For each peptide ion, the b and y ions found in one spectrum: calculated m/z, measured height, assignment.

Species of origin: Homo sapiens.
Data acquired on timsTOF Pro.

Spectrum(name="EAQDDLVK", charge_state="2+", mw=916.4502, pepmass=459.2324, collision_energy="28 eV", peaks={
    474.292: (100, "y4"),
    246.181: (84, "y2"),
    359.265: (55, "y3"),
    788.415: (51, "y7"),
    717.378: (49, "y6"),
    589.319: (48, "y5")
})

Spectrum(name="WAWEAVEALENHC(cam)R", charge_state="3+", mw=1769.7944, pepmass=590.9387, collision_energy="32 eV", peaks={
    664.307: (100, "y11(2+)"),
    564.267: (77, "y9(2+)"),
    599.785: (73, "y10(2+)"),
    899.415: (62, "y7"),
    715.294: (59, "y5"),
    828.378: (58, "y6"),
    586.251: (53, "y4"),
    943.431: (51, "b8"),
    335.150: (50, "y2"),
    1198.563: (49, "y10"),
    258.124: (47, "b2"),
    644.283: (45, "b5"),
    757.346: (45, "y12(2+)"),
    472.209: (38, "y3"),
    792.865: (37, "y13(2+)"),
    1127.526: (34, "y9"),
    1327.606: (24, "y11"),
    1028.458: (12, "y8")
})

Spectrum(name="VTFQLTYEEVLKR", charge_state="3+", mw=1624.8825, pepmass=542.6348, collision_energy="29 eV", peaks={
    468.761: (100, "y7(2+)"),
    936.515: (96, "y7"),
    763.914: (95, "y12(2+)"),
    575.827: (79, "y9(2+)"),
    387.229: (78, "y6(2+)"),
    476.250: (61, "b4"),
    773.452: (60, "y6"),
    1037.563: (57, "y8"),
    416.298: (55, "y3"),
    644.409: (53, "y5"),
    519.285: (45, "y8(2+)"),
    1150.647: (41, "y9"),
    515.366: (40, "y4"),
    713.390: (35, "y11(2+)")
})

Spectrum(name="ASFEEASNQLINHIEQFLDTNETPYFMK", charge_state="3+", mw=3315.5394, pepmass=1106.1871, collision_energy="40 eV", peaks={
    753.353: (100, "y12(2+)"),
    564.230: (74, "b5"),
    979.966: (74, "b17(2+)"),
    278.153: (72, "y2"),
    881.903: (70, "y14(2+)"),
    685.338: (69, "y5"),
    435.187: (66, "b4"),
    1120.538: (62, "y18(2+)"),
    1304.612: (62, "b12"),
    588.285: (60, "y4"),
    906.432: (56, "b16(2+)"),
    1029.471: (53, "y8"),
    786.385: (51, "y6"),
    722.299: (46, "b7"),
    1245.546: (46, "y10"),
    1201.567: (40, "b21(2+)"),
    1585.724: (38, "b27(2+)"),
    1358.630: (34, "y11"),
    915.428: (26, "y7"),
    635.267: (8, "b6")
})

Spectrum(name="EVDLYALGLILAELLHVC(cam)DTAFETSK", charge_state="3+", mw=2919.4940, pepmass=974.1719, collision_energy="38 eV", peaks={
    344.145: (100, "b3"),
    1059.051: (58, "y19(2+)"),
    860.914: (49, "y15(2+)"),
    974.519: (46, "b9"),
    647.790: (41, "y11(2+)"),
    861.435: (27, "b8"),
    1271.725: (20, "b12")
})

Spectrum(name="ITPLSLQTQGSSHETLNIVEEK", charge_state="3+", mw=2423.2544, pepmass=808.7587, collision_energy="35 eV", peaks={
    425.276: (100, "b4"),
    215.139: (82, "b2"),
    785.889: (79, "y14(2+)"),
    617.350: (67, "y5"),
    693.349: (67, "y12(2+)"),
    1057.042: (60, "y19(2+)"),
    731.393: (60, "y6"),
    721.860: (57, "y13(2+)"),
    606.317: (55, "y10(2+)"),
    956.984: (53, "y17(2+)"),
    1000.500: (53, "y18(2+)"),
    900.442: (51, "y16(2+)"),
    836.413: (48, "y15(2+)"),
    504.266: (45, "y4"),
    753.451: (41, "b7"),
    1074.568: (40, "y9"),
    1105.569: (33, "y20(2+)"),
    945.525: (22, "y8")
})

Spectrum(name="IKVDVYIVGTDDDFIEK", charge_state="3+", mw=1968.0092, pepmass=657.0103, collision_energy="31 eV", peaks={
    831.497: (100, "b7"),
    766.362: (49, "y6"),
    718.413: (47, "b6"),
    982.436: (36, "y8"),
    881.389: (31, "y7"),
    416.252: (29, "b7(2+)"),
    341.255: (29, "b3"),
    456.282: (27, "b4"),
    847.438: (26, "b15(2+)"),
    1039.458: (26, "y9"),
    930.566: (21, "b8"),
    536.308: (21, "y4"),
    1138.526: (21, "y10"),
    555.350: (19, "b5"),
    651.335: (16, "y5"),
    987.587: (3, "b9")
})

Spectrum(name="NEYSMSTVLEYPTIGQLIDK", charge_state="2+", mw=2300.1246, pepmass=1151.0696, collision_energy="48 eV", peaks={
    1147.636: (100, "y10"),
    1154.503: (95, "b10"),
    625.229: (85, "b5"),
    673.388: (85, "y6"),
    1389.762: (84, "y12"),
    912.377: (83, "b8"),
    786.472: (79, "y7"),
    1276.678: (75, "y11"),
    494.188: (74, "b4"),
    712.261: (72, "b6"),
    488.308: (62, "y4"),
    1025.461: (57, "b9"),
    984.572: (55, "y9"),
    813.308: (45, "b7"),
    407.156: (17, "b3")
})

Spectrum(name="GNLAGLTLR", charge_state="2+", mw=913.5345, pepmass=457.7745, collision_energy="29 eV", peaks={
    559.356: (100, "y5"),
    389.251: (95, "y3"),
    743.477: (77, "y7"),
    502.335: (62, "y4"),
    630.393: (61, "y6"),
    285.156: (54, "b3")
})

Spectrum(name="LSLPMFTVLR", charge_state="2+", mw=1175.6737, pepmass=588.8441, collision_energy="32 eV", peaks={
    1063.597: (100, "y9"),
    488.319: (99, "y4"),
    635.388: (89, "y5"),
    863.481: (86, "y7"),
    766.428: (84, "y6")
})

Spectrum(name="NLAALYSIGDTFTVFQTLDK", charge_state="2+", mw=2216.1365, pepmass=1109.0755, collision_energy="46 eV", peaks={
    476.271: (100, "y4"),
    1098.583: (80, "y9"),
    370.208: (78, "b4"),
    951.515: (71, "y8"),
    733.388: (62, "b7"),
    483.293: (56, "b5"),
    604.330: (51, "y5"),
    1199.631: (50, "y10"),
    1018.520: (44, "b10"),
    646.356: (40, "b6"),
    850.467: (37, "y7"),
    903.493: (37, "b9"),
    1371.679: (33, "y12"),
    1571.795: (19, "y14"),
    1314.658: (8, "y11"),
    751.398: (7, "y6")
})

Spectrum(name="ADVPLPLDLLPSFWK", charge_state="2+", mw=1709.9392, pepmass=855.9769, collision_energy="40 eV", peaks={
    777.429: (100, "y6"),
    567.293: (77, "y4"),
    664.345: (69, "y5"),
    1005.540: (65, "y8"),
    480.261: (58, "y3"),
    496.277: (49, "b5"),
    1215.677: (48, "y10"),
    890.513: (38, "y7"),
    1118.625: (37, "y9"),
    383.193: (29, "b4"),
    1047.609: (23, "b10")
})

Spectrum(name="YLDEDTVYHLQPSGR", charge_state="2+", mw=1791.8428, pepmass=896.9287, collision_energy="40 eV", peaks={
    416.225: (100, "y4"),
    657.368: (49, "y6"),
    1272.633: (48, "y11"),
    636.251: (39, "b5"),
    1136.490: (39, "b9"),
    737.299: (38, "b6"),
    957.490: (38, "y8"),
    794.427: (37, "y7"),
    1056.558: (31, "y9"),
    544.284: (30, "y5"),
    1157.606: (5, "y10")
})